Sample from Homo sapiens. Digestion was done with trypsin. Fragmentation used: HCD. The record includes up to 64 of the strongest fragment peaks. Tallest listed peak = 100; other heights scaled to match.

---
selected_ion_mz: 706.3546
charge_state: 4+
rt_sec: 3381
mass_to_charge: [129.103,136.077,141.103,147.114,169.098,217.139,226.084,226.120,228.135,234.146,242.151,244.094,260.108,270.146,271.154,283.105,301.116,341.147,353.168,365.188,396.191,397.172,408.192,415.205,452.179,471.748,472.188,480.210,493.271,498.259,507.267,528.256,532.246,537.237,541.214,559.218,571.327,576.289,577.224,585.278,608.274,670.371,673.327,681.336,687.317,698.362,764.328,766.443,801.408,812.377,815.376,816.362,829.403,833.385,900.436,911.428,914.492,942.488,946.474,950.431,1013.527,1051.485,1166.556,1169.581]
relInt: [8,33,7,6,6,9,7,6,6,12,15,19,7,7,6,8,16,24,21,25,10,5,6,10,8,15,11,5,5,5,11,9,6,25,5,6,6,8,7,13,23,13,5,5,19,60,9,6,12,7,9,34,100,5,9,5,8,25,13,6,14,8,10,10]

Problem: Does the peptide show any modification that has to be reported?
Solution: No modification to report.

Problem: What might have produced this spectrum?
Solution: NRQEGLMIASSLLNEGYLQPAGDMSK [secure, 99%]

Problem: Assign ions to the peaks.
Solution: 147.114 y1, 234.146 y2, 365.188 y3, 480.210 y4, 537.237 y5, 608.274 y6, 353.168 y7^2, 833.385 y8, 946.474 y9, 1166.556 y11, 271.154 b2, 528.256 b4, 585.278 b5, 698.362 b6, 829.403 b7, 415.205 b7^2, 942.488 b8, 471.748 b8^2, 1013.527 b9, 507.267 b9^2, 129.103 y1-H2O, 687.317 y7-H2O, 815.376 y8-H2O, 816.362 y8-NH3, 408.192 y8-H2O^2, 681.336 b6-NH3, 812.377 b7-NH3, 498.259 b9-H2O^2, 1169.581 b11-H2O, 670.371 a6, 801.408 a7, 914.492 a8, 141.103 int PA-CO, 169.098 int PA, 226.084 int NE-H2O, 226.120 int QP, 228.135 int LN, 242.151 int LQ, 244.094 int NE, 283.105 int NEG-H2O, 301.116 int NEG, 341.147 int PAGD, 472.188 int PAGDM, 559.218 int PAGDMS, 136.077 imm(Y)

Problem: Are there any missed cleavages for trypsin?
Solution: The chain stayed uncut after R2, which makes 1.